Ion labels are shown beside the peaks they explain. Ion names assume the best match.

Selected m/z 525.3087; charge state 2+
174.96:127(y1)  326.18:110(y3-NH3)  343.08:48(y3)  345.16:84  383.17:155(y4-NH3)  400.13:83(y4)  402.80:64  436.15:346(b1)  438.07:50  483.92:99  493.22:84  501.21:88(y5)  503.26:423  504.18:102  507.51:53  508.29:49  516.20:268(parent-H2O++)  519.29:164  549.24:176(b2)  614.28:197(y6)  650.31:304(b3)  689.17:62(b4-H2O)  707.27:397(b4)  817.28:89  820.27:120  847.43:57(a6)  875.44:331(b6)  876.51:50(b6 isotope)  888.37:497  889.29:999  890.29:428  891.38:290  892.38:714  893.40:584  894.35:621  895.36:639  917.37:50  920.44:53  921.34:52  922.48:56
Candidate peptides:
  [+304.2054]-MLTGPAR (confidence 98%)
Mods: an iTRAQ 8-plex tag on the N-terminus
Formula: C38[13C]7H80N13[15N]O12S
Error: +2.1 ppm
Backbone bonds with an ion: 5 of 6
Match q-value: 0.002
Protein: Protein SNQ2 (SNQ2, P32568)
Protein's organism: Saccharomyces cerevisiae
Residues whose order the peaks leave open: P5-A6

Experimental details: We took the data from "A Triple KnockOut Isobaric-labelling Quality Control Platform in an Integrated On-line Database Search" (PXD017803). The sample material stems from Saccharomyces cerevisiae. Enzymatic digestion was performed using trypsin. Fragmentation was done with CID. The fragment scans are low resolution (about ±0.5 m/z).